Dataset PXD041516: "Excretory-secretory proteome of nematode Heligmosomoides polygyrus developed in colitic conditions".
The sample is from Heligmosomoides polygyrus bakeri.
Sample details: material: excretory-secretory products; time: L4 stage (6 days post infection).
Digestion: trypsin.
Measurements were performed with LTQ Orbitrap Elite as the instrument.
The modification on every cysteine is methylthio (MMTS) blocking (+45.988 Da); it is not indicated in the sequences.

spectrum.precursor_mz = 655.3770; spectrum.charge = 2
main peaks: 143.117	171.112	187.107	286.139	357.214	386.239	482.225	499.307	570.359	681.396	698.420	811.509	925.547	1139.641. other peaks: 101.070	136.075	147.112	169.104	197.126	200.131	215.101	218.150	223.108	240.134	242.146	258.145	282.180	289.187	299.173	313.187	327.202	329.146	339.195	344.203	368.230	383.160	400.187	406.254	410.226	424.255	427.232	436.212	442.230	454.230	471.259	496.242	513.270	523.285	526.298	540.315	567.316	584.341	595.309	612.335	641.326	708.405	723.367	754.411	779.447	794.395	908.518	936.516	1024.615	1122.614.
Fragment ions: 101.070 -> imm(Q) | 143.117 -> a2 | 147.112 -> y1 | 171.112 -> b2 | 187.107 -> internal DV-CO | 215.101 -> internal DV | 218.150 -> y2 | 240.134 -> internal PAA | 258.145 -> a3 | 282.180 -> internal ALP | 286.139 -> b3 | 289.187 -> y3 | 313.187 -> internal LQA | 327.202 -> internal VNL | 329.146 -> internal DVN | 368.230 -> y4-H2O | 386.239 -> y4 | 406.254 -> y8(2+) | 427.232 -> internal NLQA | 442.230 -> internal LDVN | 482.225 -> b5-NH3 | 570.359 -> y6 | 584.341 -> a6 | 595.309 -> b6-NH3 | 612.335 -> b6 | 681.396 -> y7-NH3 | 698.420 -> y7 | 723.367 -> b7-NH3 | 811.509 -> y8 | 908.518 -> y9-NH3 | 925.547 -> y9 | 1024.615 -> y10 | 1122.614 -> y11-NH3 | 1139.641 -> y11
Shortlist:
1) GLDVNLQALPAAK: 99%
PTMs: none
Elemental formula: C58H100N16O18
Mass error: -0.5 ppm
Intensity explained: 83%
Bonds covered: 10 of 12
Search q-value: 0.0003
Measured neutral mass: 1308.739 Da
Residues the ladder does not order: G1-L2, A8-L9